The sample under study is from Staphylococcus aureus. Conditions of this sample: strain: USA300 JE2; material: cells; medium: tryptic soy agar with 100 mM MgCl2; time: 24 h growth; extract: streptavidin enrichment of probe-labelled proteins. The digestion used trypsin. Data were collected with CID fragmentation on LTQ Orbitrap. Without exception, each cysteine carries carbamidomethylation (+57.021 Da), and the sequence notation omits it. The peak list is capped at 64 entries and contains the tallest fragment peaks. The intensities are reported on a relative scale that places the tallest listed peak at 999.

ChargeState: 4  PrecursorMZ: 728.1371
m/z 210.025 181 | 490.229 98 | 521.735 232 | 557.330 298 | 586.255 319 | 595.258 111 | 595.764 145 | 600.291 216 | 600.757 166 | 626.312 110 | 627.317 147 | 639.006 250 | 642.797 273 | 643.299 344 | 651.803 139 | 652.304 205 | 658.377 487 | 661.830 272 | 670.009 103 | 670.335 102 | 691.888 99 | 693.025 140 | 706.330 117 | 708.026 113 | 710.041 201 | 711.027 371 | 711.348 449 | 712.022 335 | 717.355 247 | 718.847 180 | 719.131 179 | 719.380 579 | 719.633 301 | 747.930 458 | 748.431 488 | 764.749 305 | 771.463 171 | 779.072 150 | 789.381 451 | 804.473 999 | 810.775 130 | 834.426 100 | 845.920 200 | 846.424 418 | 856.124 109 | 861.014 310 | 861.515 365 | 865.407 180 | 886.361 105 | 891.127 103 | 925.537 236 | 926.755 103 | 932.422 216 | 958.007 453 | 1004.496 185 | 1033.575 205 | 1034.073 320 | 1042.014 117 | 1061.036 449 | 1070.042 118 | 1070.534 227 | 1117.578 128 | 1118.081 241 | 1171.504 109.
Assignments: 557.330 y5, 658.377 y6 +T, 771.463 y7 +I, 747.930 y13(2+), 804.473 y14(2+) +I, 861.014 y15(2+) +I, 925.537 y16(2+) +E, 1033.575 y18(2+) +TD, 764.749 y20(3+) +PE, 856.124 y22(3+) +HH, 595.258 b10(2+), 651.803 b11(2+) +I, 1070.042 b18(2+), 600.291 b5-18, 521.735 b9-18(2+), 1171.504 b10-18, 586.255 b10-18(2+), 642.797 b11-18(2+), 834.426 b14-17(2+), 1004.496 b17-18(2+), 1061.036 b18-18(2+), 1117.578 b19-18(2+), 595.764 b10(2+) isotope, 643.299 b11-18(2+) isotope, 652.304 b11(2+) isotope, 748.431 y13(2+) isotope, 861.515 y15(2+) isotope, 1034.073 y18(2+) isotope, 1070.534 b18(2+) isotope, 1118.081 b19-18(2+) isotope
Best match: ETIHHPETDEIIIRPDELITPEIAK
Reliability: fairly confident, 90%
PTMs: none | Formula: C129H209N33O43 | Intensity explained: 53% | Species: Staphylococcus aureus | Measured neutral mass: 2908.519 Da | Residues whose order the peaks leave open: E1-I3, P6-E7, T8-D9, I13-L18, P21-K25